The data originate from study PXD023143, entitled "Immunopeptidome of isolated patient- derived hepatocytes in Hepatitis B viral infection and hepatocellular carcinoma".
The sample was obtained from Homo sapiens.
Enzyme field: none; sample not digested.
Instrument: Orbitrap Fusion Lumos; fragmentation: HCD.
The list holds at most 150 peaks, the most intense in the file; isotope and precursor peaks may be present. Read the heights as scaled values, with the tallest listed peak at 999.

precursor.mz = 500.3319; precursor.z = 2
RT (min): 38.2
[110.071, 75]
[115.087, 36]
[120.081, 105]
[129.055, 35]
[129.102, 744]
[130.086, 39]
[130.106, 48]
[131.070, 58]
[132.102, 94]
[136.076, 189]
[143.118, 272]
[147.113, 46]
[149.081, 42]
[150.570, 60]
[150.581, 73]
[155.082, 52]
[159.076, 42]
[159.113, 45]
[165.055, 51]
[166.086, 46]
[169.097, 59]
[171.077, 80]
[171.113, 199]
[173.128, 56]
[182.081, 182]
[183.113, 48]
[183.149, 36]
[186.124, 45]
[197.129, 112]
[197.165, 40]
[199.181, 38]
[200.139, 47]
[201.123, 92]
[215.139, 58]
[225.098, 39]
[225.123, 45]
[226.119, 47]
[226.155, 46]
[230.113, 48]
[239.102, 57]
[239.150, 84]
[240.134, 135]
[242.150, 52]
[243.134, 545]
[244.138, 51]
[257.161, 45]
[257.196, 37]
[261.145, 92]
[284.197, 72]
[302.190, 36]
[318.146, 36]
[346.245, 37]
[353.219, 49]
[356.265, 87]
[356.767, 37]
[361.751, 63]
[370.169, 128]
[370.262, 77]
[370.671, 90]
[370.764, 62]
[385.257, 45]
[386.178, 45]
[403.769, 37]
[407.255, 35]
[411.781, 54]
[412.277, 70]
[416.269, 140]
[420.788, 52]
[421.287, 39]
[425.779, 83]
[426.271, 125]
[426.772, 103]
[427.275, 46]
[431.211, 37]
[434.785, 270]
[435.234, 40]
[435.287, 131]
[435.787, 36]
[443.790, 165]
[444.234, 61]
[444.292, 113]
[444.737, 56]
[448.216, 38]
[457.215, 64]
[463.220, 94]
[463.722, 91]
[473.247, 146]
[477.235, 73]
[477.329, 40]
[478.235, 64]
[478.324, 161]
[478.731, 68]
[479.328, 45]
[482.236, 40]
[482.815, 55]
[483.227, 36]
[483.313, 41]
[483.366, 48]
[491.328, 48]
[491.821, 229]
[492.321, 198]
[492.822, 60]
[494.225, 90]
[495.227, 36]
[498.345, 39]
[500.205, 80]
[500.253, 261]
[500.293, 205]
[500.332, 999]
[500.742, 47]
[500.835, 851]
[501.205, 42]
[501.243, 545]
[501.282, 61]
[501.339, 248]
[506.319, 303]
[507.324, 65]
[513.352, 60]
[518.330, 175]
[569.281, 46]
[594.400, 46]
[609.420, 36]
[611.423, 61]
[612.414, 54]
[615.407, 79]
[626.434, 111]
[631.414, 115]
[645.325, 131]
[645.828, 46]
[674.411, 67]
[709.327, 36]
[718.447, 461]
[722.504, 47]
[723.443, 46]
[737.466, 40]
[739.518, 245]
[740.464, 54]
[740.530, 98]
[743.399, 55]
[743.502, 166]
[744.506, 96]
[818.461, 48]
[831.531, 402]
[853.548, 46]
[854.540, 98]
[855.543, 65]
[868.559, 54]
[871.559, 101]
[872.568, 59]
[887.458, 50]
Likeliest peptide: KQKKLIEL
Certainty: near certain, 98%
Mods: none
Chemical formula: C46H86N12O12
Calculated monoisotopic mass: 998.6488 Da
Error: +0.4 ppm
Bond coverage: 7 of 7
Protein match: Glucosidase 2 subunit beta (PRKCSH, P14314)
Taxon: Homo sapiens
Order not fixed by the main ion series: none
Peak identities: 500.332 (precursor^2), 500.835 (precursor^2+i), 243.134 (y2-H2O), 434.785 (b7^2), 739.518 (b6), 491.821 (precursor-NH3^2), 492.321 (precursor-NH3^2+i), 743.502 (y6), 240.134 (b2-NH3), 435.287 (b7^2+i), 426.271 (b7-NH3^2), 626.434 (b5), 426.772 (b7-NH3^2+i), 871.559 (y7), 854.540 (y7-NH3), 744.506 (y6+i), 132.102 (y1), 261.145 (y2), 239.150 (b2-H2O), 425.779 (b7-H2O^2), 615.407 (y5), 370.262 (b6^2), 855.543 (y7-NH3+i), 361.751 (b6-NH3^2), 370.764 (b6^2+i), 513.352 (b4), 492.822 (precursor-NH3^2+2i), 872.568 (y7+i), 868.559 (b7), 244.138 (y2-H2O+i), 491.328 (precursor-H2O^2), 483.366 (internal-KKLI), 853.548 (y7-H2O), 427.275 (b7-NH3^2+2i), 257.161 (b2), 385.257 (b3), 435.787 (b7^2+2i)